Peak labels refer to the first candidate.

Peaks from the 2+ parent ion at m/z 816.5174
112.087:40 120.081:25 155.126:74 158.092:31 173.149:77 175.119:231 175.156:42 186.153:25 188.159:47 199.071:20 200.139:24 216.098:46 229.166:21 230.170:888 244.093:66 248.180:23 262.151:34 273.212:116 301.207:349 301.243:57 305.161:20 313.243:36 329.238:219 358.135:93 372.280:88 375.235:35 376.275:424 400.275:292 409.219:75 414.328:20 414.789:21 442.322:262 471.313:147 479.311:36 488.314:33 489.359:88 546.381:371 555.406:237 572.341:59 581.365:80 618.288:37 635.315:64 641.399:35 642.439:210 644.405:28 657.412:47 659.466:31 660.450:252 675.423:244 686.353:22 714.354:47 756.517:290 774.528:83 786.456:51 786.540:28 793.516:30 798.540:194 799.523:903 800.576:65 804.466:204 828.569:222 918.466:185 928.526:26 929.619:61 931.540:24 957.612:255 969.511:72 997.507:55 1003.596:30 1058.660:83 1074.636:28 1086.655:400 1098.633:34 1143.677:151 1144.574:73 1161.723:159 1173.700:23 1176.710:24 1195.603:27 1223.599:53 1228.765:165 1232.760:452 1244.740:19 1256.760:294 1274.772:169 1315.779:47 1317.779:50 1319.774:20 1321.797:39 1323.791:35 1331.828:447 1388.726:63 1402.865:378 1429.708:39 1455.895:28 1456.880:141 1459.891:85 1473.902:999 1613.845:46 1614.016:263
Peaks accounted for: tag ion at 230.170, y7+ at 1232.760, y8+ at 1331.828, y1+ at 376.275, b6+ at 1086.655, y3+ at 546.381, b1+ at 301.207, b8+ at 1256.760, b2+ at 400.275, b5+ at 957.612, y4+ at 675.423, b4+ at 828.569, y5+ at 804.466, a8+ at 1228.765, y6+ at 1161.723, b7+ at 1143.677, b3+ at 471.313, a1+ at 273.212, a2+ at 372.280, y2+ at 489.359, a6+ at 1058.660, y6++ at 581.365, a4+ at 800.576, a5+ at 929.619, b7++ at 572.341, y5-H2O+ at 786.456, y4-H2O+ at 657.412, b5++ at 479.311, b4++ at 414.789
Rank 1: [TMT6plex]-AVAK[TMT6plex]EEGLK[TMT6plex], 99%
Modifications: a TMT 6/10/11-plex tag on the N-terminus, a TMT 6/10/11-plex tag on K4 and a TMT 6/10/11-plex tag on K9
Elemental formula: C65[13C]12H133N14[15N]3O20
Precursor mass error: -1.5 ppm
Explained intensity: 46%
Cleavages seen: 8 of 8
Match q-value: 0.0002
Observed mass: 1631.020 Da

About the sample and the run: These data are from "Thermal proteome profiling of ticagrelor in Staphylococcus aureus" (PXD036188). Sample organism: Staphylococcus aureus. The sample: tmt mix: ticagrelor doses and temperatures (2D thermal proteome profiling). Digest: trypsin. The spectra were recorded on Q Exactive.